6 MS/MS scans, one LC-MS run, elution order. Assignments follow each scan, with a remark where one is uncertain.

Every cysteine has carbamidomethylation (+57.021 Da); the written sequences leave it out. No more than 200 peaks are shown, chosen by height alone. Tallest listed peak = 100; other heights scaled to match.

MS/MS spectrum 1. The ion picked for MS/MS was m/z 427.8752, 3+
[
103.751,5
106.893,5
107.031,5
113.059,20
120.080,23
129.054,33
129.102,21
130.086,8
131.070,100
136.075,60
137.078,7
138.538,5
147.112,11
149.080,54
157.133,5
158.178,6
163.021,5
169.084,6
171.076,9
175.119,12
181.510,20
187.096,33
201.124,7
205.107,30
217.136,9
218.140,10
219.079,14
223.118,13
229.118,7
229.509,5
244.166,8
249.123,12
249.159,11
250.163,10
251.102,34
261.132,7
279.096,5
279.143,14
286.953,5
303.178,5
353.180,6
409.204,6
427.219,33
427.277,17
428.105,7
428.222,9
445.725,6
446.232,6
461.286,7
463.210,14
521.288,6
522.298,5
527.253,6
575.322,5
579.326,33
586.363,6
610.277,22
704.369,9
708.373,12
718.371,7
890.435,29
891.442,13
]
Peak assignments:
147.112  y1 +K
461.286  y3 +WK
704.369  y5 +EN
890.435  y7 +GE
445.725  y7++
527.253  y8++ +Y
229.118  b2 +LD
129.102  y1-H2O
130.086  y1-NH3
201.124  a2
136.075  imm(Y)
137.078  imm(Y) isotope
891.442  y7 isotope
Candidates:
  LDYGEENWKK, probability 0.95
Matched intensity: 20%
Source protein: Leucine--tRNA ligase, cytoplasmic (LARS1, Q9P2J5)
Species: Homo sapiens

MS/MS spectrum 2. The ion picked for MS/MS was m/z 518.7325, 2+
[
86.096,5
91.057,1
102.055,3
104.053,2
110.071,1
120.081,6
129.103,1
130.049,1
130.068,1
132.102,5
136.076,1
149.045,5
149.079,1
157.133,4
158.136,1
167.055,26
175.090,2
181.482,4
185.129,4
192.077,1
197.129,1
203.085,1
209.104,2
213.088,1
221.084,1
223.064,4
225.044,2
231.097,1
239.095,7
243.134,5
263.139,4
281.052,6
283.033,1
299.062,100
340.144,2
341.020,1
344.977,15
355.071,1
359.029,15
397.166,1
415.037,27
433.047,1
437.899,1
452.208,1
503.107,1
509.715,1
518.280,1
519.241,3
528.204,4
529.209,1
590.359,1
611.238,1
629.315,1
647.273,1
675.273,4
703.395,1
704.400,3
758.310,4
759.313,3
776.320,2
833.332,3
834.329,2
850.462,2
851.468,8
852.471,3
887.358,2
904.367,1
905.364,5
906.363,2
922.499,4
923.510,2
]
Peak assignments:
132.102  y1 +L
209.104  b2 +AH
340.144  b3 +M
397.166  b4 +G
528.204  b5 +M
675.273  b6 +F
776.320  b7 +T
905.364  b8 +E
243.134  y2-H2O
758.310  b7-H2O
887.358  b8-H2O
86.096  imm(L/I)
102.055  imm(E)
104.053  imm(M)
110.071  imm(H)
120.081  imm(F)
529.209  b5 isotope
759.313  b7-H2O isotope
906.363  b8 isotope
Candidates:
  AHMGMFTEL, probability 0.95
Matched intensity: 17%

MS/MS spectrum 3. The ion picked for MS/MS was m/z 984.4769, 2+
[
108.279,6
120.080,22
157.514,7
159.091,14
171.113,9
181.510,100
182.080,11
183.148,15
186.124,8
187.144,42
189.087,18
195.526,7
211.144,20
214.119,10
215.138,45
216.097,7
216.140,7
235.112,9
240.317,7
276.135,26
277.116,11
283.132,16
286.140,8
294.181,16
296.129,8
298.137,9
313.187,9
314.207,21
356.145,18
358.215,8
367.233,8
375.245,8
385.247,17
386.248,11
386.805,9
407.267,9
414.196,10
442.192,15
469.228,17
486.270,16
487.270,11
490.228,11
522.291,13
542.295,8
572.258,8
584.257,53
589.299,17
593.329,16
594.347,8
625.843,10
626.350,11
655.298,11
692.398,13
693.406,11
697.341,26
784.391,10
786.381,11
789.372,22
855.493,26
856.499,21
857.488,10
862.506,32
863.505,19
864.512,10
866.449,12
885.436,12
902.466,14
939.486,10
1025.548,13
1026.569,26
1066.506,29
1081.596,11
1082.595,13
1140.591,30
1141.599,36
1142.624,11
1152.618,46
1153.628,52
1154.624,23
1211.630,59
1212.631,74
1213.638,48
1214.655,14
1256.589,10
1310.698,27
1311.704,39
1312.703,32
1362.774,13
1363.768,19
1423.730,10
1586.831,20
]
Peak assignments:
182.080  y1 +Y
283.132  y2 +T
1066.506  y9
277.116  b2 +FE
490.228  b4 +VN
589.299  b5 +V
789.372  b7 +AE
902.466  b8 +L
885.436  b8-NH3
120.080  imm(F)
Candidates:
  FEVNVAELPEEIDISTY, probability 0.85
  anything else, probability 0.15
Matched intensity: 10%
Source protein: ATP-dependent RNA helicase DDX39A (DDX39A, O00148)
Species: Homo sapiens

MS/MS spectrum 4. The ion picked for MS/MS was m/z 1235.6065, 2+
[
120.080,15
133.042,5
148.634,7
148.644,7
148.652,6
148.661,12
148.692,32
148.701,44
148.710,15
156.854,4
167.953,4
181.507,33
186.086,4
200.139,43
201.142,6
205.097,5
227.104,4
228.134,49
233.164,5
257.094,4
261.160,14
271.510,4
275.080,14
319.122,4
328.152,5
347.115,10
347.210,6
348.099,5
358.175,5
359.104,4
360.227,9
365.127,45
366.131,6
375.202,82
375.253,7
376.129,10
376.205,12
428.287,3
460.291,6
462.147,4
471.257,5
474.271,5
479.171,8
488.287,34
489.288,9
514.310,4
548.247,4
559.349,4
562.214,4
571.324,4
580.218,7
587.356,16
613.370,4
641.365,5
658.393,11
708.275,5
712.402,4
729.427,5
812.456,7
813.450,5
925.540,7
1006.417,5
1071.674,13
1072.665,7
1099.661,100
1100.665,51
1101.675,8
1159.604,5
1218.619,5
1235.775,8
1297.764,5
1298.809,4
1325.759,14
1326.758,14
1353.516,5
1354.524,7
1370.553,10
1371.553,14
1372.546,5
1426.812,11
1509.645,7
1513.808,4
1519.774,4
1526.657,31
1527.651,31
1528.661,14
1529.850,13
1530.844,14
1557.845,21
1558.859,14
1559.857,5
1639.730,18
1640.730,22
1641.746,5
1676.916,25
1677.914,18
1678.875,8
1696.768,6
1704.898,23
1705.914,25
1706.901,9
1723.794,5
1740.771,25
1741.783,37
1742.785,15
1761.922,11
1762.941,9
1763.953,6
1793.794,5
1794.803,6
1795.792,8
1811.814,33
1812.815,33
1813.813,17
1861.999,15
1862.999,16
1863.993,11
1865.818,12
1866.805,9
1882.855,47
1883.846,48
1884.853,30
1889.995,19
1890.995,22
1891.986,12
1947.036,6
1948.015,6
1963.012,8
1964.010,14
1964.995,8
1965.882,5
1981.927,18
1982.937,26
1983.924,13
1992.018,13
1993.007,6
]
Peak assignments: none
Candidates: unknown

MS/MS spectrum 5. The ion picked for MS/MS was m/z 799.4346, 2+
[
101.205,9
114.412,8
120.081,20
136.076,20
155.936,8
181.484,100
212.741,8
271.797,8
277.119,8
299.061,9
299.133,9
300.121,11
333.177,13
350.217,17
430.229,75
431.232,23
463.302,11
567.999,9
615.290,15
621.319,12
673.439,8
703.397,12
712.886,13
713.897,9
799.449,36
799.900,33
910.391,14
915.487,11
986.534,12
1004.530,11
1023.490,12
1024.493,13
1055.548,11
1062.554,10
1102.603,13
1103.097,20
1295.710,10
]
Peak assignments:
333.177  y3 +SNL
430.229  y4 +P
615.290  b6
1055.548  b10
299.133  int PSN
431.232  y4 isotope
Candidates:
  GQLCGVVLDLIPSNL, probability 0.85
  anything else, probability 0.15
Matched intensity: 23%
Source protein: Midasin (MDN1, Q9NU22)
Species: Homo sapiens

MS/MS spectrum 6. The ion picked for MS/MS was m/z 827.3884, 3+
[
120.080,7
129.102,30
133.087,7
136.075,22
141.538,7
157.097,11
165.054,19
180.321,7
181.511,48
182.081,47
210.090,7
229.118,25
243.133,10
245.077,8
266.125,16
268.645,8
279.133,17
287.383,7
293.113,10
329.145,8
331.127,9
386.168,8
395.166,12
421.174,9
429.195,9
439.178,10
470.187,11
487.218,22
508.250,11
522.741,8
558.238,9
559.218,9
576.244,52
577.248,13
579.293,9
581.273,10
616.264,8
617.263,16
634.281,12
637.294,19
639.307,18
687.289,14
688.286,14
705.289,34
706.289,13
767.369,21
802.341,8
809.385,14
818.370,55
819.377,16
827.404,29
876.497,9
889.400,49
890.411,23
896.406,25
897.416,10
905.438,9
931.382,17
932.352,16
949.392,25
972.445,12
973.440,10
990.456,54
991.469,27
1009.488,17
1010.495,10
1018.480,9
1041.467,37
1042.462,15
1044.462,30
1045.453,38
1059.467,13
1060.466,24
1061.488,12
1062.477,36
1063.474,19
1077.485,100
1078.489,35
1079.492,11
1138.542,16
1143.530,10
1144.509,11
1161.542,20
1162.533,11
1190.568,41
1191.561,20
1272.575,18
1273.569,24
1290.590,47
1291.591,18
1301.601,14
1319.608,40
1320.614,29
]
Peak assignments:
182.081  y1 +Y
439.178  y3 +QE
576.244  y4 +H
705.289  y5 +E
818.370  y6 +L
889.400  y7 +A
990.456  y8 +T
1077.485  y9 +S
1190.568  y10 +L
1319.608  y11 +E
157.097  b2 +GV
386.168  b4 +DN
487.218  b5 +T
634.281  b6 +F
949.392  b9 +ADE
1062.477  b10 +L
1161.542  b11 +V
1290.590  b12 +E
293.113  y2-H2O
421.174  y3-H2O
558.238  y4-H2O
559.218  y4-NH3
972.445  y8-H2O
1059.467  y9-H2O
1060.466  y9-NH3
1301.601  y11-H2O
470.187  b5-NH3
616.264  b6-H2O
617.263  b6-NH3
688.286  b7-NH3
802.341  b8-H2O
931.382  b9-H2O
932.352  b9-NH3
1044.462  b10-H2O
1045.453  b10-NH3
1143.530  b11-H2O
1144.509  b11-NH3
1272.575  b12-H2O
1273.569  b12-NH3
129.102  a2
229.118  int VE
243.133  int EL
245.077  int DE
266.125  int HQ
329.145  int VDN
331.127  int DNT
395.166  int EHQ
429.195  int ADEL
508.250  int LEHQ
120.080  imm(F)
136.075  imm(Y)
577.248  y4 isotope
706.289  y5 isotope
819.377  y6 isotope
890.411  y7 isotope
973.440  y8-H2O isotope
991.469  y8 isotope
1063.474  b10 isotope
1078.489  y9 isotope
1079.492  y9 2nd isotope
1291.591  b12 isotope
1320.614  y11 isotope
Candidates:
  GVDNTFADELVELSTALEHQEY, probability 0.99
Matched intensity: 74%
Source protein: Complement component 1 Q subcomponent-binding protein, mitochondrial (C1QBP, Q07021)
Species: Homo sapiens

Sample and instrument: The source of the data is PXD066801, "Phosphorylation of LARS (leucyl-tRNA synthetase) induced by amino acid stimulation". Sample source (organism): Homo sapiens. The study asks which post-translational modifications leucyl-tRNA synthetase (LARS) acquires when cells are stimulated with amino acids, linked to its lysosomal, mTORC1-activating role. FLAG-tagged LARS expressed in HEK293T cells was affinity-purified after 24 h amino acid starvation or after 1 h amino acid restimulation, and the LARS gel band was analysed for phosphorylation. Recorded for this sample: strain: HEK293T; material: cells; genotype: overexpression of FLAG-tagged LARS; extract: anti-FLAG affinity purification, in-gel digest of LARS band. The peptides come from proteins digested with trypsin. Tandem mass spectra were obtained on Orbitrap Eclipse.